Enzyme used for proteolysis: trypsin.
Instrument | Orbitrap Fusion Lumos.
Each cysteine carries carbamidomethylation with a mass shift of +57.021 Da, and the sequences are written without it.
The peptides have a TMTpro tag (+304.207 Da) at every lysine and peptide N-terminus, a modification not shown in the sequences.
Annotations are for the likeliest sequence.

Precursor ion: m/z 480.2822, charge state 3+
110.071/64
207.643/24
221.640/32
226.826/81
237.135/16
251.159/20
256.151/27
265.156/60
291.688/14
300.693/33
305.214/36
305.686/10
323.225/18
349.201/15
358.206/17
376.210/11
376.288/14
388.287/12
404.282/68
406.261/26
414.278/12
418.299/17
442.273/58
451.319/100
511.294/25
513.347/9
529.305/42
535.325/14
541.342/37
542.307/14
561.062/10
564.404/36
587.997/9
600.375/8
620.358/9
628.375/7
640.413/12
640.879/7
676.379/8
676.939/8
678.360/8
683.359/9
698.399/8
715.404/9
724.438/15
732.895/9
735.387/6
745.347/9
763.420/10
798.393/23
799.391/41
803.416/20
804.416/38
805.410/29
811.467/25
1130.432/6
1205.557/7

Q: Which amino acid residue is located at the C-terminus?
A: K, lysine.

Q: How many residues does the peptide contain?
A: 7 amino acid residues.

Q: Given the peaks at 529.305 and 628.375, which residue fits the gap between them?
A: The spacing comes out at 99.070. That corresponds to valine (V), residue mass 99.068.

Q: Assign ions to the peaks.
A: {"y1+": 451.319, "y2+": 564.404, "y3+": 724.438, "y4+": 811.467, "b1+": 442.273, "b1++": 221.640, "b2+": 529.305, "b2++": 265.156, "b3+": 628.375, "b4+": 715.404, "b4++": 358.206, "b2-H2O+": 511.294, "b2-H2O++": 256.151, "b3-H2O++": 305.686, "b4-H2O++": 349.201, "a1+": 414.278, "a3+": 600.375, "immonium H": 110.071, "tag ion": 305.214}

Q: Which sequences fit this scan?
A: HSVSCLK
Estimated probability: 0.99